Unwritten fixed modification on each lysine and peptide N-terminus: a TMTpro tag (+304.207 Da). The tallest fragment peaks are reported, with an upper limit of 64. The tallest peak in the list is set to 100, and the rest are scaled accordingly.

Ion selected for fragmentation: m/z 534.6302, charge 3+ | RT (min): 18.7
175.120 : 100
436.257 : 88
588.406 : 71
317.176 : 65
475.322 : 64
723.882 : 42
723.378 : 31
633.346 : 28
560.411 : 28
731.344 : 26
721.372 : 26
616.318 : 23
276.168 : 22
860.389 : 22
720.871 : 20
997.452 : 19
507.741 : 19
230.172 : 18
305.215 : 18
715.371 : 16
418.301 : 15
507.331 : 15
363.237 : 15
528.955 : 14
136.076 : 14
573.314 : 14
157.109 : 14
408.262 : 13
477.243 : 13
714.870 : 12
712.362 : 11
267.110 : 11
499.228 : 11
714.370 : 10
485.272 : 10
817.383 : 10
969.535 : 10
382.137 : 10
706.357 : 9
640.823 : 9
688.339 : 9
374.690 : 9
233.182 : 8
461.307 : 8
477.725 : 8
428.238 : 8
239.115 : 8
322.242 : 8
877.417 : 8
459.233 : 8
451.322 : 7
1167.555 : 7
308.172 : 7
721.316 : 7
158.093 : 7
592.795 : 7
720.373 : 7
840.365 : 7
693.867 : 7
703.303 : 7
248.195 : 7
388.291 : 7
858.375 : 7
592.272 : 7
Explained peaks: 175.120 y1 +R, 633.346 y5, 317.176 y5²⁺, 374.690 y6²⁺ +D, 877.417 y7 +E, 507.741 y8²⁺ +H, 592.795 y10²⁺ +GI, 418.301 b1 +L, 475.322 b2 +G, 588.406 b3 +I, 363.237 b4²⁺ +H, 969.535 b6 +ED, 485.272 b6²⁺, 157.109 y1-H2O, 158.093 y1-NH3, 428.238 y3-NH3, 616.318 y5-NH3, 308.172 y5-H2O²⁺, 731.344 y6-NH3, 860.389 y7-NH3, 997.452 y8-NH3, 499.228 y8-NH3²⁺, 1167.555 y10-NH3, 560.411 a3, 528.955 precursor-NH3³⁺, 239.115 internal-HE-CO, 267.110 internal-HE, 382.137 internal-HED, 459.233 internal-STNR, 305.215 intact tag
Interpretation: LGIHEDSTNRR - 99%
Chemical formula: C60[13C]7H113N21[15N]2O22; Theoretical neutral mass: 1600.8606 Da; Precursor mass error: +5.1 ppm; Cleavages seen: 7 of 10; Source protein: Heat shock protein HSP 90-beta (Hsp90ab1, P11499); Protein's organism: Mus musculus; Observed mass: 1600.869 Da

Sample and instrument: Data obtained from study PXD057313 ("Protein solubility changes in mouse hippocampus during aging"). Source organism: Mus musculus. Conditions of this sample: run type: fraction series; material: hippocampus; fraction: 40. Protease for the digest: trypsin. Fragmentation by HCD; spectra measured on Orbitrap Exploris 480.